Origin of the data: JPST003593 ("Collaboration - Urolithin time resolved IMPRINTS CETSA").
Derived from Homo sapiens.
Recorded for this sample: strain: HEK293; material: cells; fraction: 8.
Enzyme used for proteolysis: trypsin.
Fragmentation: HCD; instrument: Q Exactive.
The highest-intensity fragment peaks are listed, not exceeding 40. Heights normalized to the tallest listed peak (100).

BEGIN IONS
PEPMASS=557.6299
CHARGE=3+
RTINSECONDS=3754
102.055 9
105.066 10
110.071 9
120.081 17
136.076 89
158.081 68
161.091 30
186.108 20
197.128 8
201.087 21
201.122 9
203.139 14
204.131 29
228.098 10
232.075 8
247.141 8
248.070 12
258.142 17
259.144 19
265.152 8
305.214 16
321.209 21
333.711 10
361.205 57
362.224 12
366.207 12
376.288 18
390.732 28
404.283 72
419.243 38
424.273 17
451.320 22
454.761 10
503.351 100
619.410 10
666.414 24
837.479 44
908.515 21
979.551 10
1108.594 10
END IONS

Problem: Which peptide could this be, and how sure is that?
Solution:
1. (+304.21)-VVYGGGAAEISC(+57.02)AL | almost certain, 99%

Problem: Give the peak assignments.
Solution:
203.139: y2
404.283: b1
503.351: b2
666.414: b3
837.479: b6
908.515: b7
979.551: b8
1108.594: b9
376.288: a1
201.087: internal AE
201.122: internal IS
232.075: internal C(+57.02)A
248.070: internal SC(+57.02)
102.055: imm. E
136.076: imm. Y
305.214: cleaved tag